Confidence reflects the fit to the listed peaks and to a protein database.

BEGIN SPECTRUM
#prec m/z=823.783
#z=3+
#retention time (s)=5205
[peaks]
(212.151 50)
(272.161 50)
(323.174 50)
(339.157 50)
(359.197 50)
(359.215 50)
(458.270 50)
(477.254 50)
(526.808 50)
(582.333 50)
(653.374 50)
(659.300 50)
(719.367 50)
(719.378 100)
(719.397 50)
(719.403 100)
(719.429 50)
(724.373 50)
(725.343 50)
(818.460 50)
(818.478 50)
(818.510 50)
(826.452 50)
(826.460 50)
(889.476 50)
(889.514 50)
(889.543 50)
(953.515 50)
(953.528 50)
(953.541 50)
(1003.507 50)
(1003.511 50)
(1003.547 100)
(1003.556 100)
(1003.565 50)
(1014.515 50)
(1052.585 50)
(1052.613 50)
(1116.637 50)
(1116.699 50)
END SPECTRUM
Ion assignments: internal VAT = 272.161, y3+ = 359.197, y4+ = 458.270, internal PLGSLN = 582.333, b7+ = 653.374, y6+ = 719.378, y7+ = 818.460, y8+ = 889.476, b11+ = 953.515, y9+ = 1003.547, b12+ = 1052.585, y10+ = 1116.637
Proposed sequence: APLGSLNSVGGVATEINAVNFVSPR - 90%
Elemental formula: C108H177N31O35
Calculated monoisotopic mass: 2468.3023 Da
Bond coverage: 10 of 24
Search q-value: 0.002
Precursor neutral mass: 2468.327 Da
Peptide ends: one end was not made by the enzyme
Stretches of unproven order: A1-N7, S8-G11, A13-E15, N20-F21, S23-R25

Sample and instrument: The sample was sourced from Chlamydomonas reinhardtii. Digestion was done with trypsin. Tandem mass spectra were obtained on TripleTOF 5600.